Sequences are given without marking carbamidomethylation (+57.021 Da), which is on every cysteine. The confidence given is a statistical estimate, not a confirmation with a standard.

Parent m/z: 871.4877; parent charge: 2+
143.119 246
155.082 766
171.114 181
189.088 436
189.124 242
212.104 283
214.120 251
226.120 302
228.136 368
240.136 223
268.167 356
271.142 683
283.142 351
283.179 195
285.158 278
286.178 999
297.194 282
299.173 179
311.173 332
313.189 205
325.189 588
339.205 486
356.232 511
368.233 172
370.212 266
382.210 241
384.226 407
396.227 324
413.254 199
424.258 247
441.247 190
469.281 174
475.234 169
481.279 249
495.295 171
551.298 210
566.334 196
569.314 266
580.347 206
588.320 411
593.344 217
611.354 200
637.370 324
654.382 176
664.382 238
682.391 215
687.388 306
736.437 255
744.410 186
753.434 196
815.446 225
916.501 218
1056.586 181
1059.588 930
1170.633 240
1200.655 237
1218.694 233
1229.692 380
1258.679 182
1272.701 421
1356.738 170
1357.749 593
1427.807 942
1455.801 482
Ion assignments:
y2 189.124
b3 271.142
b5 475.234
b6 588.320
b7 687.388
b8 744.410
b9 815.446
b12 1056.586
b14 1170.633
y2-H2O 171.114
y3-H2O 228.136
y4-H2O 285.158
Best match: AAQFGLVGAAGLGGLGVGGLG
Confidence: highly likely, 90%
Formula: C78H128N22O23 | Bond coverage: 9 of 20 | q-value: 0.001 | Protein match: Elastin (ELN, P15502) | Protein positions: 698-718 | Measured neutral mass: 1740.961 Da | Peptide ends: one end was not made by the enzyme | Stretches of unproven order: A1-Q3, F4-G5, A10-L12, L15-G19, L20-G21

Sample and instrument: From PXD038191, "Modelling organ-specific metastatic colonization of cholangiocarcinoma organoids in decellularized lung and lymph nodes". The sample was sourced from Homo sapiens. Sample conditions: material: decellularized lung tissue. The proteins underwent trypsin digestion. Fragment spectra were generated by HCD and measured on Orbitrap Fusion Lumos.